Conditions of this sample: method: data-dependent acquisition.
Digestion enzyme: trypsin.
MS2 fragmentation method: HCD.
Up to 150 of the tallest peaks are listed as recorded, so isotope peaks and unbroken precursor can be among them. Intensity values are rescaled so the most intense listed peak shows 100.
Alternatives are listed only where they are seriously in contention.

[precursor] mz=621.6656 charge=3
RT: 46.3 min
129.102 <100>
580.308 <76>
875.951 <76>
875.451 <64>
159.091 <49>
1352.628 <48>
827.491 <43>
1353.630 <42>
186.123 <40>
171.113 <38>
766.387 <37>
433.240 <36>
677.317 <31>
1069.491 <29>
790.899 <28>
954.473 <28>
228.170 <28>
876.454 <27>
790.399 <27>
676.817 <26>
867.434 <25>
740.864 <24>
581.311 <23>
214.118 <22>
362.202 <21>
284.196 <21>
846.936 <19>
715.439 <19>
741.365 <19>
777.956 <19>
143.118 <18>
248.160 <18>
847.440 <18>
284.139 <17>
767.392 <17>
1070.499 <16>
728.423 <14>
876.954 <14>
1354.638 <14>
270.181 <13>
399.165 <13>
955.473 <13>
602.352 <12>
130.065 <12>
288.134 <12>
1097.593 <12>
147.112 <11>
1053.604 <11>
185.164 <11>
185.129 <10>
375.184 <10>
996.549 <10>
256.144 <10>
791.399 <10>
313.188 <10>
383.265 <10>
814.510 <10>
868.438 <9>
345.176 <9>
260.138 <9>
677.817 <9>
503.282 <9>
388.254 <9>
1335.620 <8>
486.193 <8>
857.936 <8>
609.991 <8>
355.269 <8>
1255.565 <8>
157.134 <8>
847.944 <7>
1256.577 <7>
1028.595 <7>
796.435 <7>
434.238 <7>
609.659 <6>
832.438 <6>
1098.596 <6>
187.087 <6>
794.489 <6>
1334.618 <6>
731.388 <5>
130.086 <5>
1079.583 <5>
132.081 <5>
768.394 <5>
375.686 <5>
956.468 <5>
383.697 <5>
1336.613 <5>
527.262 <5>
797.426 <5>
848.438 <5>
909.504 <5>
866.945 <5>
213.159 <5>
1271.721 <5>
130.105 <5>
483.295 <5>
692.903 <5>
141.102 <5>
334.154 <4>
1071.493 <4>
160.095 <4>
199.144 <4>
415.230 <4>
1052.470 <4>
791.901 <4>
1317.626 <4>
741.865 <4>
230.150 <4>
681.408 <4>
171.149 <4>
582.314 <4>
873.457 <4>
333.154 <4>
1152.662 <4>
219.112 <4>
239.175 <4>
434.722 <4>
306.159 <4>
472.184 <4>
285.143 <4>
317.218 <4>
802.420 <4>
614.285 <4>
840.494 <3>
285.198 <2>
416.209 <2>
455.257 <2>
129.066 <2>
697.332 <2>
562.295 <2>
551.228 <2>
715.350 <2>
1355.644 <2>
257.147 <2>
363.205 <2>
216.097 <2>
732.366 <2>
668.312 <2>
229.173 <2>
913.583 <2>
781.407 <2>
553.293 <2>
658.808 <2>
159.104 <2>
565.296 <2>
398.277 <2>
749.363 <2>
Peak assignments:
* 147.112 = y1
* 248.160 = y2
* 362.202 = y3
* 433.240 = y4
* 580.308 = y5
* 766.387 = y6
* 383.697 = y6++
* 867.434 = y7
* 954.473 = y8
* 1069.491 = y9
* 1255.565 = y10
* 1352.628 = y11
* 676.817 = y11++
* 740.864 = y12++
* 790.399 = y13++
* 846.936 = y14++
* 875.451 = y15++
* 171.113 = b2
* 284.196 = b3
* 383.265 = b4
* 794.489 = b7
* 455.257 = b8++
* 996.549 = b9
* 1097.593 = b10
* 129.102 = y1-H2O
* 130.086 = y1-NH3
* 230.150 = y2-H2O
* 345.176 = y3-NH3
* 415.230 = y4-H2O
* 416.209 = y4-NH3
* 562.295 = y5-H2O
* 749.363 = y6-NH3
* 375.184 = y6-NH3++
* 1052.470 = y9-NH3
* 1334.618 = y11-H2O
* 866.945 = y15-NH3++
* 1079.583 = b10-H2O
* 143.118 = a2
* 355.269 = a4
* 185.164 = int(IV-CO)
* 213.159 = int(IV)
* 216.097 = int(NT)
* 219.112 = int(FA)
* 228.170 = int(VK)
* 256.144 = int(PW-CO)
* 260.138 = int(TW-CO)
* 270.181 = int(GIV)
* 284.139 = int(PW)
* 288.134 = int(TW)
* 306.159 = int(WF-CO)
* 333.154 = int(FAN)
* 334.154 = int(WF)
* 398.277 = int(GIVK)
* 399.165 = int(PWN(+0.98))
* 527.262 = int(KPWN(+0.98))
* 159.091 = imm W
* 130.105 = y1-H2O isotope
* 160.095 = imm W isotope
* 229.173 = int(VK) isotope
* 257.147 = int(PW-CO) isotope
* 285.143 = int(PW) isotope
* 285.198 = b3 isotope
* 363.205 = y3 isotope
* 375.686 = y6-NH3++ isotope
* 581.311 = y5 isotope
* 582.314 = y5 2nd isotope
* 677.317 = y11++ isotope
* 677.817 = y11++ 2nd isotope
* 741.365 = y12++ isotope
* 741.865 = y12++ 2nd isotope
* 767.392 = y6 isotope
* 768.394 = y6 2nd isotope
* 790.899 = y13++ isotope
* 791.399 = y13++ 2nd isotope
* 791.901 = y13++ 3rd isotope
* 847.440 = y14++ isotope
* 847.944 = y14++ 2nd isotope
* 848.438 = y14++ 3rd isotope
* 868.438 = y7 isotope
* 875.951 = y15++ isotope
* 876.454 = y15++ 2nd isotope
* 876.954 = y15++ 3rd isotope
* 955.473 = y8 isotope
* 956.468 = y8 2nd isotope
* 1070.499 = y9 isotope
* 1098.596 = b10 isotope
* 1256.577 = y10 isotope
* 1335.620 = y11-H2O isotope
* 1336.613 = y11-H2O 2nd isotope
* 1353.630 = y11 isotope
* 1354.638 = y11 2nd isotope
* 1355.644 = y11 3rd isotope
Rank 1: LGIVKPWN(+0.98)STWFANTK [high, 99%]
Mass error: +1.2 ppm | Matched intensity: 77% | Bonds covered: 15 of 15 | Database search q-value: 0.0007 | Observed mass: 1861.975 Da | Residues the ladder does not order: none